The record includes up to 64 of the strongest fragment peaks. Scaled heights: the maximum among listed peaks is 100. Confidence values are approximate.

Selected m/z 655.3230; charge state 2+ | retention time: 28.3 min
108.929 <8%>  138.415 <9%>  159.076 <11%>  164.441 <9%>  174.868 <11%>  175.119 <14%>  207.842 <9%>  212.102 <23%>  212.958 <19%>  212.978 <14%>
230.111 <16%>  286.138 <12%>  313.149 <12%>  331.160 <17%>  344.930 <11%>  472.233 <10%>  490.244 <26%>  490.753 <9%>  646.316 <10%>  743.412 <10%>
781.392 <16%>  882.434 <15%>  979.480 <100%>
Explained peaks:
y1 +R: 175.12
y7: 781.39
y8 +T: 882.43
y9 +P: 979.48
y9²⁺: 490.24
b2 +AS: 159.08
b3 +A: 230.11
b4 +T: 331.16
b3-H2O: 212.10
b4-H2O: 313.15
p-H2O²⁺: 646.32
Best hit: ASATPTTSSSMIR - almost certain
Modified residues: none
Mass error: -2.2 ppm
Share of listed intensity explained: 66%
Bond coverage: 6 of 12
Source protein: Dihydropyrimidine dehydrogenase [NADP(+)] (DPYD, Q28007)
Taxon: Bos taurus
Neutral mass: 1308.631 Da
Termini: one end was not made by the enzyme

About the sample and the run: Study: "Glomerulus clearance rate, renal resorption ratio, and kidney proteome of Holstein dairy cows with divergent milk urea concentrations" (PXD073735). Species sampled: Bos taurus. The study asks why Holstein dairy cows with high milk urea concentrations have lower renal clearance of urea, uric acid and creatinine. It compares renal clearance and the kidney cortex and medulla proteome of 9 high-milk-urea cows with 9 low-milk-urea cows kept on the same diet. Conditions of this sample: strain: German Holstein; material: kidney cortex and medulla; medium: total mixed ration, 15% crude protein. Proteins were proteolysed with trypsin. Note that the instrument was Q Exactive HF.